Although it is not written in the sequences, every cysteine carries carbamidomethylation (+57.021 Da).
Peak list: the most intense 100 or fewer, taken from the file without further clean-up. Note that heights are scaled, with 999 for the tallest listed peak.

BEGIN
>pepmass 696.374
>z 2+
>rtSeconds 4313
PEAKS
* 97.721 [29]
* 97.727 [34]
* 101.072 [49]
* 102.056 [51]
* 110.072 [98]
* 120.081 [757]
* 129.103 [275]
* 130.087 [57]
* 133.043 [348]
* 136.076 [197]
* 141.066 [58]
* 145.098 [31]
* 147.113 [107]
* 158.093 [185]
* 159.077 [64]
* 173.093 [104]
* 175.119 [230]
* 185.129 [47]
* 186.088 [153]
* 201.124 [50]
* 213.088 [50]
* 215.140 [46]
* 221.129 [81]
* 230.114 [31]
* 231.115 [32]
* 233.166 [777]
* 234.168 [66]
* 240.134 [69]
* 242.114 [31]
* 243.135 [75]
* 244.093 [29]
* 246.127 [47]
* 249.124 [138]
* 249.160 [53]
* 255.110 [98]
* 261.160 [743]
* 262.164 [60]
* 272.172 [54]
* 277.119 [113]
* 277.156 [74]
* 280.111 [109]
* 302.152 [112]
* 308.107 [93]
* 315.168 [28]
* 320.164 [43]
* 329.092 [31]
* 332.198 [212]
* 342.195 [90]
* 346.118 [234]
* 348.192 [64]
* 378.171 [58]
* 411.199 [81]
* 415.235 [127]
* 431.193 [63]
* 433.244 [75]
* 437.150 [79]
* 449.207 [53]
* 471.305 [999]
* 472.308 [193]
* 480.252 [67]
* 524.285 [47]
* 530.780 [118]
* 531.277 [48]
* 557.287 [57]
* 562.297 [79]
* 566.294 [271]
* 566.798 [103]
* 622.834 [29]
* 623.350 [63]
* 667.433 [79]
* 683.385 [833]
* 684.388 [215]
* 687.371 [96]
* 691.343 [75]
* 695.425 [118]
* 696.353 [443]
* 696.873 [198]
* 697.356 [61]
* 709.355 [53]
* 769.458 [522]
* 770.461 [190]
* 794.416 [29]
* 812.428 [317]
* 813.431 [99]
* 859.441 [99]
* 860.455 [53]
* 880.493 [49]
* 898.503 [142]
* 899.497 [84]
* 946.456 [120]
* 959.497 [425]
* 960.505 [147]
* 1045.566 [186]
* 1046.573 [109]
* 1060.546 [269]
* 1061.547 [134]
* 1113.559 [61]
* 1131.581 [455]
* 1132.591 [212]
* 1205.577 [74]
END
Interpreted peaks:
- 175.119: y1
- 471.305: y4
- 683.385: y6
- 342.195: y6 2+
- 812.428: y7
- 959.497: y8
- 480.252: y8 2+
- 1060.546: y9
- 530.780: y9 2+
- 1131.581: y10
- 566.294: y10 2+
- 622.834: y11 2+
- 261.160: b2
- 332.198: b3
- 433.244: b4
- 709.355: b6
- 158.093: y1-NH3
- 794.416: y7-H2O
- 557.287: y10-H2O 2+
- 415.235: b4-H2O
- 691.343: b6-H2O
- 233.166: a2
- 687.371: parent-H2O 2+
- 145.098: int(AT-CO)
- 173.093: int(AT)
- 185.129: int(LA)
- 213.088: int(PD)
- 221.129: int(TF-CO)
- 231.115: int(TF-H2O)
- 249.124: int(TF)
- 277.119: int(FE)
- 302.152: int(ATF-H2O)
- 320.164: int(ATF)
- 449.207: int(ATFE)
- 102.056: Imm-E
- 120.081: Imm-F
- 234.168: a2 13C
- 262.164: b2 13C
- 472.308: y4 13C
- 531.277: y9 2+ 13C
- 566.798: y10 2+ 13C
- 684.388: y6 13C
- 813.431: y7 13C
- 960.505: y8 13C
- 1061.547: y9 13C
- 1132.591: y10 13C
Sequences that fit: {"FLATFEPDPAKR": "secure"}
Chemical formula: C65H98N16O18 | Monoisotopic mass: 1390.7245 Da | Intensity explained: 62% | Bonds covered: 8 of 11 | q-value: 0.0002 | Order not fixed by the main ion series: P7-D8, P9-K11

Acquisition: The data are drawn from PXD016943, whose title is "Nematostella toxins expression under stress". The material is from Nematostella vectensis. The sample: material: whole polyps (3 females pooled); strain: North Carolina population; treatment: control (20 °C, normal conditions). Digestion protease: trypsin. Instrument: Q Exactive, HCD.